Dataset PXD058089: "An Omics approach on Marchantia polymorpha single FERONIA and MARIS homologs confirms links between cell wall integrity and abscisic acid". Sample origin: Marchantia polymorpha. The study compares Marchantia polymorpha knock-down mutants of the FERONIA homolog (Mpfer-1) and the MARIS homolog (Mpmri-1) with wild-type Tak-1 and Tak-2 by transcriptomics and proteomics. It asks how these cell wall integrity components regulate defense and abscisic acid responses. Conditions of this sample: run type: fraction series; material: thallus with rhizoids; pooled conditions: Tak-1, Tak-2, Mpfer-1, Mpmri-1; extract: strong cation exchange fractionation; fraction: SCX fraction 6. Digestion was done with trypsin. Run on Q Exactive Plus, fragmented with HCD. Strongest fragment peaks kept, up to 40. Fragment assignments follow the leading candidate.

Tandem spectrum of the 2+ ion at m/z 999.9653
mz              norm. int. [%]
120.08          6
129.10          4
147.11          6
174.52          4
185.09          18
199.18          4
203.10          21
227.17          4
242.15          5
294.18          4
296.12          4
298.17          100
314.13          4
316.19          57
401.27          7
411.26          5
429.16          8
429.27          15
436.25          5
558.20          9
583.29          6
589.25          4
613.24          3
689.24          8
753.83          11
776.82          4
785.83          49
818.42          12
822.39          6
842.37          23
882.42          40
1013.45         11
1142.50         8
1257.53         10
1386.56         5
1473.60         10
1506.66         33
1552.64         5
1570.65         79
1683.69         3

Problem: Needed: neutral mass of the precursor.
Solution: First m/z − 1.00728, then × 2: 1997.916 Da.

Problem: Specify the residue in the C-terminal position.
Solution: K = lysine.

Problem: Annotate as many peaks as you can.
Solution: 147.11: y1 +K, 294.18: y2 +F, 436.25: y4 +AA, 583.29: y5 +M[Oxidation], 882.42: y8 +PAM, 1013.45: y9 +M, 1142.50: y10 +E, 1257.53: y11 +D, 1386.56: y12 +E, 1473.60: y13 +S, 1570.65: y14 +P, 785.83: y14++, 842.37: y15++ +L, 203.10: b2 +TT, 316.19: b3 +I, 429.27: b4 +L, 129.10: y1-H2O, 818.42: y8-CH4SO, 1506.66: y14-CH4SO, 1552.64: y14-H2O, 753.83: y14-CH4SO++, 776.82: y14-H2O++, 185.09: b2-H2O, 298.17: b3-H2O, 411.26: b4-H2O, 401.27: a4, 199.18: int. IL-CO, 227.17: int. IL, 296.12: int. PSE-H2O, 314.13: int. PSE, 429.16: int. PSED, 558.20: int. PSEDE, 589.25: int. PAMM[Oxidation]AA, 689.24: int. PSEDEM, 120.08: imm(F)

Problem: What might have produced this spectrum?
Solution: TTILPSEDEMPAMM[Oxidation]AAFK
Posterior probability: 95%